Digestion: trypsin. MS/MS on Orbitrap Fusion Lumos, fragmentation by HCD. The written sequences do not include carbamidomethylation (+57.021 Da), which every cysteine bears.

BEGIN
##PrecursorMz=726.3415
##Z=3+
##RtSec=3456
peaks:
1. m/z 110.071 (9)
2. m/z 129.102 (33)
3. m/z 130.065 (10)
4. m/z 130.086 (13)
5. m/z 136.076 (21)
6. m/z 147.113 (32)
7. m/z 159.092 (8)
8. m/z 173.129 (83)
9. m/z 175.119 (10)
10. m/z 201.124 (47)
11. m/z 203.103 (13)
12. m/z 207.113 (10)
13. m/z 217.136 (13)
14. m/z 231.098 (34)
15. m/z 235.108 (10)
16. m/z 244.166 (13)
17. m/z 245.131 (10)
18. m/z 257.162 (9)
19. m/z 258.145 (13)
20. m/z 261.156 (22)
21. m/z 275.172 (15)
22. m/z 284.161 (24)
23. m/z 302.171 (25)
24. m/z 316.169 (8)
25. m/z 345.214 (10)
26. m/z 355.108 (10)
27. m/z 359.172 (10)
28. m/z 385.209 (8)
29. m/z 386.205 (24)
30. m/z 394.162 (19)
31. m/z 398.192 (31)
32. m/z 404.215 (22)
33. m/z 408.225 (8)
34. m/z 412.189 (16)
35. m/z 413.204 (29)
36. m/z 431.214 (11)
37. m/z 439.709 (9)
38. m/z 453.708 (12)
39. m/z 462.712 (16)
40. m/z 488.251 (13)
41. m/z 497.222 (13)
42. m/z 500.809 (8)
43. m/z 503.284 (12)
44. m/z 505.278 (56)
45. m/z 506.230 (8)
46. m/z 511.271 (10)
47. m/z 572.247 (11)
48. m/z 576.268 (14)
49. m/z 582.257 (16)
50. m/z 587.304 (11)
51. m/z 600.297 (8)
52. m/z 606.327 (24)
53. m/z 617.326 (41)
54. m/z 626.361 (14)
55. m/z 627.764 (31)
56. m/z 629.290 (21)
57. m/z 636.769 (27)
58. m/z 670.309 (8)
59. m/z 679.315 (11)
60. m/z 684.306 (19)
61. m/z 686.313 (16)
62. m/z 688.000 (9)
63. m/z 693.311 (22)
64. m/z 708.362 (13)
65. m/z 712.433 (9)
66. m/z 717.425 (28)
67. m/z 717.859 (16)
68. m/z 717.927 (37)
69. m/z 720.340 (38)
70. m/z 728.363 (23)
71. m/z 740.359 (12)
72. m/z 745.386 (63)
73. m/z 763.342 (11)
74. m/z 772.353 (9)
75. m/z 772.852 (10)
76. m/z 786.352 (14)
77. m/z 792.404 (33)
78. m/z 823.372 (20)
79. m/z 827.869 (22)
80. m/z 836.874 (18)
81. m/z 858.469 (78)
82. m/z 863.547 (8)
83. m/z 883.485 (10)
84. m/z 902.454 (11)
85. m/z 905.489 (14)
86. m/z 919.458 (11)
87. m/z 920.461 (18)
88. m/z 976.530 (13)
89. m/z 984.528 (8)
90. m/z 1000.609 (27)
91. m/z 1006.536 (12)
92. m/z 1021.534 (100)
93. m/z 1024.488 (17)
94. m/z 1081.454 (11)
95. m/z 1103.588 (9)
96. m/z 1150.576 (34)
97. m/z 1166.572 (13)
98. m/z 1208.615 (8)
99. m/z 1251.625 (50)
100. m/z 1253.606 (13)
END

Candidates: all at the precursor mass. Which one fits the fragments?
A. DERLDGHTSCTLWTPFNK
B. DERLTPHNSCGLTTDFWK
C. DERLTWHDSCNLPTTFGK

Answer A: DERLDGHTSCTLWTPFNK. b and y ions that find a matching peak: 20 for A, 1 for B and 1 for C.

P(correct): 99%
Marked peaks:
505.278,y(4)
720.340,p-H2O 3+
129.102,y(1)-H2O
792.404,y(6)
147.113,y(1)
627.764,b(11)-H2O 2+
636.769,b(11) 2+
606.327,y(5)
261.156,y(2)
693.311,b(12) 2+
827.869,b(14)-H2O 2+
629.290,b(5)
823.372,b(7)
684.306,b(12)-H2O 2+
836.874,b(14) 2+
462.712,b(8) 2+
686.313,b(6)
412.189,b(7) 2+
786.352,b(13) 2+
905.489,y(7)
1253.606,y(10)
488.251,y(4)-NH3
497.222,b(9)-H2O 2+
1166.572,y(9)
130.086,y(1)-NH3
1006.536,y(8)
453.708,b(8)-H2O 2+
359.172,int(PFN)
688.000,y(17) 3+
110.071,imm(H)
408.225,y(3)
506.230,b(9) 2+
159.092,imm(W)